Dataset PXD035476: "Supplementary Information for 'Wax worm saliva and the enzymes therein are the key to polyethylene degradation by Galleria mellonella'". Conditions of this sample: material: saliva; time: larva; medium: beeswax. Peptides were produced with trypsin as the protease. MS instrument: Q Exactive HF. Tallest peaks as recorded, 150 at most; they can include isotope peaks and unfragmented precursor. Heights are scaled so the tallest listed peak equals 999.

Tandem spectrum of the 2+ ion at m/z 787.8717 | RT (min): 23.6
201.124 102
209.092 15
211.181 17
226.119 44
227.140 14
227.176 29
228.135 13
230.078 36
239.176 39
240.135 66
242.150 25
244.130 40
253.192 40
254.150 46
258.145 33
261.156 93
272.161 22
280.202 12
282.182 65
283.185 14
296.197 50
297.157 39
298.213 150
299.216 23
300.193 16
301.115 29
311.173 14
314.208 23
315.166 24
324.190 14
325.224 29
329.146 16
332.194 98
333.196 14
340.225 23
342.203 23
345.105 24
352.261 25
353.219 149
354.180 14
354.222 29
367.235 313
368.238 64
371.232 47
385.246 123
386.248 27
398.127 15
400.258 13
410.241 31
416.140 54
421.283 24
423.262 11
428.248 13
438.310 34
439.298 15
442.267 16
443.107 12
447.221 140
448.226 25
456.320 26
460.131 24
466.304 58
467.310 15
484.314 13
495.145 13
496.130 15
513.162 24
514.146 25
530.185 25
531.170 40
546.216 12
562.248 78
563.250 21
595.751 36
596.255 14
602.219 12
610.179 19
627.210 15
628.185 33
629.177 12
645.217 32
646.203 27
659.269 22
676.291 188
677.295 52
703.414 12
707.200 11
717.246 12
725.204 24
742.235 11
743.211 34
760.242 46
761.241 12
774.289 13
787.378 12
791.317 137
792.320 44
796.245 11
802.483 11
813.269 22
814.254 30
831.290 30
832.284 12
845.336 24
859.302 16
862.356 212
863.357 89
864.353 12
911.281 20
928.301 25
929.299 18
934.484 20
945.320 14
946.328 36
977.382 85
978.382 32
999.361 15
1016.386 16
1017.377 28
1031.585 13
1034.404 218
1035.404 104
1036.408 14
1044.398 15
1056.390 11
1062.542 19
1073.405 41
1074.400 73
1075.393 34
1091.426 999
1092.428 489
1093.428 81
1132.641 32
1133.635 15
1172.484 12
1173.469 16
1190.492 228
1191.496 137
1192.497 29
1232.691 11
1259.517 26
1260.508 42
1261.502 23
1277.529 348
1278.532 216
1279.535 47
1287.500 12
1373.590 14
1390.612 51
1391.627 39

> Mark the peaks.
1091.426	y11
1092.428	y11 13C
1277.529	y13
367.235	b4-H2O
1190.492	y12
1034.404	y10
1278.532	y13 13C
862.356	y8
676.291	y6
298.213	b3
447.221	y4
1191.496	y12 13C
791.317	y7
385.246	b4
1035.404	y10 13C
201.124	internal-LS
332.194	y3
261.156	y2
863.357	y8 13C
977.382	y9
1093.428	y11 13C2
562.248	y5
1074.400	y11-NH3
282.182	internal-LSV-H2O
368.238	b4-H2O 13C
466.304	b5-H2O
416.140	internal-DADN
677.295	y6 13C
1390.612	y14
296.197	internal-LLS-H2O
1279.535	y13 13C2
792.320	y7 13C
1260.508	y13-NH3
244.130	y2-NH3
1391.627	y14 13C
595.751	y12++
230.078	internal-DN
978.382	y9 13C
1192.497	y12 13C2
227.176	internal-LL
301.115	internal-ADN
1017.377	y10-NH3
386.248	b4 13C
1259.517	y13-H2O
456.320	a5
448.226	y4 13C
315.166	y3-NH3
460.131	internal-DNDD
345.105	internal-DND
845.336	y8-NH3
299.216	b3 13C
314.208	internal-LLS
1261.502	y13-NH3 13C
659.269	y6-NH3
563.250	y5 13C
1173.469	y12-NH3
300.193	internal-LSV
1016.386	y10-H2O
329.146	internal-VGGD
467.310	b5-H2O 13C
283.185	internal-LSV-H2O 13C
1036.408	y10 13C2
596.255	y12++ 13C
333.196	y3 13C
1373.590	y14-NH3
774.289	y7-NH3
484.314	b5
546.216	y11++
864.353	y8 13C2
1172.484	y12-H2O
280.202	b3-H2O

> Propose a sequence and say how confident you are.
1) ALLSVGGDADNDDANK	0.99

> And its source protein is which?
Chitinase-like protein EN03 isoform X1 (LOC113519442, A0A6J1X3D8), residues 109 to 124; number of other genes with the same peptide: 1.

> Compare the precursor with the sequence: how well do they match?
Calc. m/z 787.8683, error +4.3 ppm.